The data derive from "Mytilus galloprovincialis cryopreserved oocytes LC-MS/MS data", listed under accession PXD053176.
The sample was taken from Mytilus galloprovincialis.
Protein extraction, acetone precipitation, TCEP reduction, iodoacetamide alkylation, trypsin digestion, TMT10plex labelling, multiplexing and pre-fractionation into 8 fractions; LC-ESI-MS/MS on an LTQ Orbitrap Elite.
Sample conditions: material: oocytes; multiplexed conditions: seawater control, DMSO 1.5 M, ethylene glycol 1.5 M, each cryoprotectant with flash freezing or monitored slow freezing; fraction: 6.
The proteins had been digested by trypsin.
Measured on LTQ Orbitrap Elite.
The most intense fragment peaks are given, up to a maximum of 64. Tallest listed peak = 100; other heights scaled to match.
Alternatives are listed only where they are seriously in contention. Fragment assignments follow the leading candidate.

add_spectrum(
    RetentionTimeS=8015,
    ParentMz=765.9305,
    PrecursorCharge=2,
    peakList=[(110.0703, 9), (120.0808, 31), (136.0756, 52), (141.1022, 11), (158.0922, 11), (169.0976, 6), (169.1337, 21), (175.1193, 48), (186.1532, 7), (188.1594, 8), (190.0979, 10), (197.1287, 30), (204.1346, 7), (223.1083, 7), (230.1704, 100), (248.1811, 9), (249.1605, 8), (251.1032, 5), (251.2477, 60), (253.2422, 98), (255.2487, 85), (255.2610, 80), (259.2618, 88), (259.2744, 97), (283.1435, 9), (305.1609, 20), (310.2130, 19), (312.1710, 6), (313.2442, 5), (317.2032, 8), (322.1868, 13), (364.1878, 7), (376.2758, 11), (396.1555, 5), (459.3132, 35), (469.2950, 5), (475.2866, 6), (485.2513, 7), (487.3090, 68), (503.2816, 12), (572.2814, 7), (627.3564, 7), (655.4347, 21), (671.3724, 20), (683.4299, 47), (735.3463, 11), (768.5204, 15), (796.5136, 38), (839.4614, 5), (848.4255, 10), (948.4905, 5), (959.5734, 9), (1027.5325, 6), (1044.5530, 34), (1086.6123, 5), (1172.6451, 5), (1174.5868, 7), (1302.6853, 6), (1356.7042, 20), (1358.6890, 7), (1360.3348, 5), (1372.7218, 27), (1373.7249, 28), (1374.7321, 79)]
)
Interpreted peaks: cleaved tag = 230.1704; b2 = 487.3090; immonium Y = 136.0756; y1 = 175.1193; b4 = 683.4299; b5 = 796.5136; a2 = 459.3132; y8 = 1044.5530; immonium F = 120.0808; a4 = 655.4347; y2-NH3 = 305.1609; internal PVL = 310.2130; a5 = 768.5204; y2 = 322.1868; y1-NH3 = 158.0922; y5 = 735.3463; y6 = 848.4255; b6 = 959.5734; y4 = 572.2814; internal LYS = 364.1878; y3 = 485.2513; y8-NH3 = 1027.5325; b2-H2O = 469.2950
Possible sequences:
* (+42.01)-SK(+229.16)PVLYSYFR, probability 99%
Elemental formula: C71[13C]4H112N15[15N]O18
Calculated mass: 1529.8445 Da
Precursor mass error: +1.3 ppm
Share of listed intensity explained: 40%
Bond coverage: 7 of 9
Source protein: maleylacetoacetate isomerase (MGAL_10B063054, A0A8B6HUZ7)
Protein's organism: Mytilus galloprovincialis
Stretches of unproven order: S1-K2, P3-V4